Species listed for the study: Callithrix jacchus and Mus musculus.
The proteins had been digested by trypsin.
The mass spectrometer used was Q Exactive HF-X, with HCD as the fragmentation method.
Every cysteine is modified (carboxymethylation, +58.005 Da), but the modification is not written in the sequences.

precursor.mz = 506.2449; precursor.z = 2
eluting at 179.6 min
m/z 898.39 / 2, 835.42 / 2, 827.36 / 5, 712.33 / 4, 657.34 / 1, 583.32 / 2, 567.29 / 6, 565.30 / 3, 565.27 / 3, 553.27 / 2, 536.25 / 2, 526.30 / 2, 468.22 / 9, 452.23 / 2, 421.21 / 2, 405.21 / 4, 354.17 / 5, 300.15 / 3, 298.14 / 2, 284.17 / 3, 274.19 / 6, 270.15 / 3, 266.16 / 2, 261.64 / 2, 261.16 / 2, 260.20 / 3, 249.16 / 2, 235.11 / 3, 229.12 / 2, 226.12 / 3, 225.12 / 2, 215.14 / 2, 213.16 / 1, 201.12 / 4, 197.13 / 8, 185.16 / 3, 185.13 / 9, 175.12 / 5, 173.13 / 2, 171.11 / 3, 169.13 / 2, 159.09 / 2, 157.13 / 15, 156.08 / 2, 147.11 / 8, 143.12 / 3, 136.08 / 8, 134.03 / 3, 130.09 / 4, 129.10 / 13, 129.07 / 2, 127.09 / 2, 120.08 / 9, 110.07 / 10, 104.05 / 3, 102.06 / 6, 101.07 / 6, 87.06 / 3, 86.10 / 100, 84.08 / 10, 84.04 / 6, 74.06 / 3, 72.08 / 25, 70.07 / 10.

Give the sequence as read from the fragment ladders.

For the precursor at m/z 506.2449 in charge state 2+, the neutral mass is 1010.475 Da.

Beginning at water plus a proton (19.018), read the y ions from the C-terminus:
y1 147.11: +128.09 = K
y2 260.20: +113.09 = L/I
y3 421.21: +161.01 = C(+58.01)
y(n) 712.33: +291.12 = a gap that may be Q + Y (this step gives no order)
y(n) 827.36: +115.03 = D
y(n) 898.39: +71.03 = A
From the last y ion up to MH+: 113.09 = L/I

b series, read from the N-terminus, starting from a proton (1.007):
b2 185.13: +184.12 = a gap that may be A + L/I (this step gives no order)
b3 300.15: +115.02 = D

Reading, N- to C-terminus: LAD[291.12]CLK (unresolved stretches are given as masses). I and L are not distinguished.

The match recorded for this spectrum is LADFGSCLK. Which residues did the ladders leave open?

291.12: FGS, 291.122 by calculation
Calculated mass 1010.474 Da; observed 1010.475 Da.

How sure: 99%
Fragment assignments:
84.08: K-NH3 immonium
86.10: L/I immonium
120.08: F immonium
129.10: y1-H2O+
130.09: y1-NH3+
147.11: y1+
157.13: a2+
185.13: b2+
260.20: y2+
300.15: b3+
421.21: y3+
712.33: y6+
827.36: y7+
898.39: y8+